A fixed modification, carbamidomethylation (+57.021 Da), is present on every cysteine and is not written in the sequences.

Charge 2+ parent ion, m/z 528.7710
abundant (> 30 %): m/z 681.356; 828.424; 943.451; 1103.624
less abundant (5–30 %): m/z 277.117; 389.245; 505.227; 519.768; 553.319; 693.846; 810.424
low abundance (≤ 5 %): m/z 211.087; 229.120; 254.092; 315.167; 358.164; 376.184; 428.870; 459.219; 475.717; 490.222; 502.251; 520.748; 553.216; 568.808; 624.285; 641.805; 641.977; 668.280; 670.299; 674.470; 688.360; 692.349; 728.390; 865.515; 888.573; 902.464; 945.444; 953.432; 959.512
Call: LDFEYK[hydroxyisobutyryl]R [90%]
Chemical formula: C49H73N11O15
Monoisotopic mass: 1055.5288 Da
Mass error: -1.2 ppm
Matched intensity: 67%
Bond coverage: 5 of 6
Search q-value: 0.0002
From protein: Protein Hook homolog 3 (Hook3, Q8BUK6)
Residues: 392-398
Organism: Mus musculus
Neutral mass: 1055.527 Da
Ions assigned:
828.42  y5+
943.45  y6+
681.36  y4+
389.25  y2+
505.23  b4+
519.77  parent-H2O++
810.42  y5-H2O+
277.12  internal FE
376.18  b3+
229.12  b2+
668.28  b5+

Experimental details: The sample material stems from Mus musculus. Recorded for this sample: material: kidney. The protease used was trypsin. The instrument used was timsTOF Pro. Peaks come from MaxQuant's processed lists, in which most multiply charged fragments are given as 1+.